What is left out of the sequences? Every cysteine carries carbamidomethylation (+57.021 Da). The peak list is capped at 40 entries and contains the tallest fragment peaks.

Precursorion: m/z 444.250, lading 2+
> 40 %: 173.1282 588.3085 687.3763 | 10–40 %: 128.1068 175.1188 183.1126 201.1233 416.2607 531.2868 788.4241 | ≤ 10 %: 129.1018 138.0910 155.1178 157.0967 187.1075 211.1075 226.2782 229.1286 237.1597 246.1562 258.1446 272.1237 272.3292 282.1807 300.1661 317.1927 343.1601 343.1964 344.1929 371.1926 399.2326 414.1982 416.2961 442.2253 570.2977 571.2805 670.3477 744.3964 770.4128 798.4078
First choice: VTVGDVAAR
Estimated confidence: 0.99
Next best: none
Modifications: none; Bond coverage: 8 of 8; Source protein: Iron-sulfur cluster biosynthesis family (CHLRE_07g338350v5, A0A2K3DKE5); Location: 136-144; Species: Chlamydomonas reinhardtii; Precursor neutral mass: 886.485 Da; Stretches of unproven order: none
Peak identities: 129.10 -> internal VG-CO, 157.10 -> internal VG, 173.13 -> a_2, 175.12 -> y_1, 183.11 -> b_2-H2O, 201.12 -> b_2, 229.13 -> y_2-NH3, 246.16 -> y_2, 258.14 -> internal TVG, 272.12 -> internal VGD, 282.18 -> b_3-H2O, 300.17 -> y_3-NH3, 317.19 -> y_3, 343.16 -> internal GDVA, 344.19 -> y_7^2+, 371.19 -> internal VGDV, 399.23 -> y_4-NH3, 416.26 -> y_4, 531.29 -> y_5, 570.30 -> y_6-H2O, 571.28 -> y_6-NH3, 588.31 -> y_6, 670.35 -> y_7-NH3, 687.38 -> y_7, 770.41 -> y_8-H2O, 788.42 -> y_8

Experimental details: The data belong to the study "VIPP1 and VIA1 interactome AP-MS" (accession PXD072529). The study covers Synechocystis sp. PCC 6803 and Chlamydomonas reinhardtii. Proteins were cut into peptides with trypsin. Ion dissociation was performed by HCD.